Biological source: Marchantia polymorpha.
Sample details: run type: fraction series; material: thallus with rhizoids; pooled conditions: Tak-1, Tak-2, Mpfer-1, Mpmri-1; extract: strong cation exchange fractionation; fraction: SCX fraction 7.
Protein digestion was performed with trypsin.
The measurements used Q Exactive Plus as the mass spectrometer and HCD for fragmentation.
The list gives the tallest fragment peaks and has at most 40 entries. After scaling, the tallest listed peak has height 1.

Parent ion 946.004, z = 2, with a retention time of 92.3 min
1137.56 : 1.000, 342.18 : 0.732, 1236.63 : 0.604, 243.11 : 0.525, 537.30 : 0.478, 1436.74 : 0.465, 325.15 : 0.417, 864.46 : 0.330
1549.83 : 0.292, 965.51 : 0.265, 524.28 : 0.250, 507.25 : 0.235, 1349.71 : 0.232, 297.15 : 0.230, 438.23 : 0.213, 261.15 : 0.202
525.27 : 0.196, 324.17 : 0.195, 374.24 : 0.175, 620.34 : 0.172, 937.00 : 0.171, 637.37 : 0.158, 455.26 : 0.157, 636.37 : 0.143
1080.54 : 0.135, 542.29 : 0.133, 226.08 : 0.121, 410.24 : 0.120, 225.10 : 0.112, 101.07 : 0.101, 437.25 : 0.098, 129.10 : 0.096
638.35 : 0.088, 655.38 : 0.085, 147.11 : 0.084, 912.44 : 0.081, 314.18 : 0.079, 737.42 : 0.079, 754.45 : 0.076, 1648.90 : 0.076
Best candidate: QNVLSLVGDTPMVYLNK
Reliability: 0.99
Alternatives: none close
Formula: C84H139N21O26S | Monoisotopic mass: 1889.9921 Da | Intensity explained: 91% | Bond coverage: 14 of 16 | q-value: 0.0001 | Precursor neutral mass: 1889.993 Da | Order not shown by the fragments: Q1-N2, P11-M12
Peaks accounted for: a1 (101.07) | y1-H2O (129.10) | y1 (147.11) | b2-H2O (225.10) | b2-NH3 (226.08) | b2 (243.11) | y2 (261.15) | a3 (314.18) | b3-H2O (324.17) | b3-NH3 (325.15) | b3 (342.18) | y3 (374.24) | b4-H2O (437.25) | b4-NH3 (438.23) | b4 (455.26) | b5-H2O (524.28) | b5-NH3 (525.27) | y4 (537.30) | b5 (542.29) | y5 (636.37) | b6-H2O (637.37) | b6-NH3 (638.35) | b6 (655.38) | b7-NH3 (737.42) | b7 (754.45) | y7 (864.46) | p-H2O^2+ (937.00) | y8 (965.51) | y9 (1080.54) | y10 (1137.56) | y11 (1236.63) | y12 (1349.71) | y13 (1436.74) | y14 (1549.83) | y15 (1648.90)